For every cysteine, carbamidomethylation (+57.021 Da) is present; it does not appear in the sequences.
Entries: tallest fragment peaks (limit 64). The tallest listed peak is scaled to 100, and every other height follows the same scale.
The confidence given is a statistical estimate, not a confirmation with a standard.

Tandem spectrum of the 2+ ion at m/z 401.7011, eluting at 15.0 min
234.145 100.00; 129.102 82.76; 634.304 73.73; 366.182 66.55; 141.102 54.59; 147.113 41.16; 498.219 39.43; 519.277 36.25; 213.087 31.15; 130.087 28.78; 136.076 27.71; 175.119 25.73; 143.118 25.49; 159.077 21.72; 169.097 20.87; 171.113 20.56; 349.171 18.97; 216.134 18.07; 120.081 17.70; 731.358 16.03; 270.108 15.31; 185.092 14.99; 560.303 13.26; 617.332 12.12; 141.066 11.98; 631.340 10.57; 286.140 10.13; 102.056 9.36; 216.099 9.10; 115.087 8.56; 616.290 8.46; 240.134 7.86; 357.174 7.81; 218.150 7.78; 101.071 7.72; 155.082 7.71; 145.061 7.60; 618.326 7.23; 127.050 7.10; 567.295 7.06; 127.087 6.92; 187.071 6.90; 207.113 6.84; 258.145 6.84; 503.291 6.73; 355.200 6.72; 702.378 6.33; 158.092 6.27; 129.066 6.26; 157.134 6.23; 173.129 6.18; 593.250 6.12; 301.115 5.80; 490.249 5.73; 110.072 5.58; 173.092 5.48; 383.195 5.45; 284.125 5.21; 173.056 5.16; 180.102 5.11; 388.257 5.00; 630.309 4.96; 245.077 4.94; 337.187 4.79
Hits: {"APDGLDSK": "high"}
Molecular formula: C33H55N9O14; Monoisotopic mass: 801.3868 Da; Error: +1.0 ppm; Cleavages seen: 6 of 7; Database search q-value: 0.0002; Species: Chlorella vulgaris; Precursor neutral mass: 801.388 Da; Residues the ladder does not order: G4-L5
Assignments: 129.102 (y1-H2O), 130.087 (y1-NH3), 141.102 (a2), 143.118 (internal-GL-CO), 145.061 (internal-DG-CO), 147.113 (y1), 169.097 (b2), 171.113 (internal-GL), 173.056 (internal-DG), 185.092 (internal-PD-CO), 213.087 (internal-PD), 216.134 (y2-H2O), 234.145 (y2), 270.108 (internal-PDG), 284.125 (b3), 286.140 (internal-DGL), 349.171 (y3), 357.174 (y7-H2O++), 366.182 (y7++), 383.195 (internal-PDGL), 498.219 (internal-PDGLD), 519.277 (y5), 616.290 (y6-H2O), 634.304 (y6), 731.358 (y7)

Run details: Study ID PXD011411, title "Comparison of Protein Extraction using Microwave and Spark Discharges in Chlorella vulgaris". The sample was sourced from Chlorella vulgaris. The study compares protein extraction from the green alga Chlorella vulgaris by classical microwave treatment and by a self-developed spark discharge (plasma), and looks at protein modifications to judge which method is gentler. Proteins were recovered from the supernatant and the pellet, processed either directly after treatment or after 2 h incubation on ice. Sample conditions: material: whole cells; treatment: spark discharge; extract: pellet; time: directly processed. Protein digestion was performed with trypsin. Note that the data were acquired on Q Exactive with HCD fragmentation.